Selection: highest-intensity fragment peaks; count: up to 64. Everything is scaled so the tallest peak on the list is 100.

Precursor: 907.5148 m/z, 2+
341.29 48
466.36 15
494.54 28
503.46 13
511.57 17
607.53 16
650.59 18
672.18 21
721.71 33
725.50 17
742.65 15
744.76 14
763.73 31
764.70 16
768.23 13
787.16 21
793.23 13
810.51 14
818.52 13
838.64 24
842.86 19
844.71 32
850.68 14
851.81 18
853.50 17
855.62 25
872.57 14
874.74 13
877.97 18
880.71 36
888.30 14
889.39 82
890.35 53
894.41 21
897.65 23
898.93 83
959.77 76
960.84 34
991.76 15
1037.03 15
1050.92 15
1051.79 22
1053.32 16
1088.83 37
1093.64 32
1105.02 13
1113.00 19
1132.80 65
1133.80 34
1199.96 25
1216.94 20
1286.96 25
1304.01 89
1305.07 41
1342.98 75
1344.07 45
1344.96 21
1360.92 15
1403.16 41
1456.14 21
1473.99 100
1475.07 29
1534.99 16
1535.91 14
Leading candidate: QIGLVSQEPVLFGASIR 0.99
Precursor mass error: +2.9 ppm
Share of listed intensity explained: 36%
Bond coverage: 9 of 16
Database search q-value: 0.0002
Residues whose order the peaks leave open: Q1-I2, G3-L4, P9-V10, G13-R17
Assigned peaks: 494.54 [b5-NH3+], 503.46 [y5+], 511.57 [b5+], 650.59 [y6+], 763.73 [y7+], 764.70 [y7+ isotope], 787.16 [y15++], 838.64 [b8-NH3+], 855.62 [b8+], 898.93 [precursor-H2O++], 959.77 [y9+], 960.84 [y9+ isotope], 1051.79 [b10+], 1088.83 [y10+], 1216.94 [y11+], 1286.96 [y12-NH3+], 1304.01 [y12+], 1305.07 [y12+ isotope], 1403.16 [y13+]

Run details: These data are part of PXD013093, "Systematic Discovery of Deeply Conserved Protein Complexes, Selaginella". The sample analysed here came from Selaginella moellendorffii. Sample conditions: run type: fraction series; material: green tissue; extract: native protein extract, size exclusion chromatography; fraction: SEC fraction 03. Enzyme: trypsin. Instrument = Orbitrap Fusion Lumos. Fragment m/z values are accurate only to about 0.5.